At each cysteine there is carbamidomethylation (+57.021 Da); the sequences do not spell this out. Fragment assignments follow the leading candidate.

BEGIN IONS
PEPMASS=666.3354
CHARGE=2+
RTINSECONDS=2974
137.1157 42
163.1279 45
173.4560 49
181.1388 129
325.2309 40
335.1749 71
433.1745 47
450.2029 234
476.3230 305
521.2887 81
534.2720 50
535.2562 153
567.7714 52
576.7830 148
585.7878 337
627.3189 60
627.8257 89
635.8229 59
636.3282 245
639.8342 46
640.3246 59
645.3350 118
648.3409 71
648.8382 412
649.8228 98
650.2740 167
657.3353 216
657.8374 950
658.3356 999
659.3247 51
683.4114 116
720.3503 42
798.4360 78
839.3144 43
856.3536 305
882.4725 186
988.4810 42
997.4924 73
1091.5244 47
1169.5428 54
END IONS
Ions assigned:
y1 181.1388
y3 476.3230
y7 882.4725
y8 997.4924
y10 1169.5428
b3 335.1749
b4 450.2029
b8 856.3536
b9 988.4810
y1-H2O 163.1279
b4-NH3 433.1745
b8-NH3 839.3144
precursor-H2O++ 657.3353
Leading candidate: R[Label:13C(6)]GDDSFGDK[Label:2H(4)]YR[Label:13C(6)], near certain, 99%
PTMs: a heavy SILAC label on R1, a SILAC label on K9 and a heavy SILAC label on R11
Chemical formula: C43[13C]12H78[2H]4N18O20
Precursor mass error: -3.3 ppm
Share of listed intensity explained: 27%
Bond coverage: 6 of 10
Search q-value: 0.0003
Protein match: Eukaryotic translation initiation factor 4B (EIF4B, P23588)
Protein's organism: Homo sapiens
Residues the ladder does not order: G2-D3, S5-D8

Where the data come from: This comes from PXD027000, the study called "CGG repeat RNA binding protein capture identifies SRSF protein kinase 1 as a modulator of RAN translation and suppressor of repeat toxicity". Origin (species): Homo sapiens. Sample conditions: strain: HEK293T; material: cells; extract: FLAG pull-down of PP7-tagged RNA. The digest was prepared with trypsin. MS instrument: Orbitrap Fusion | fragmentation: HCD.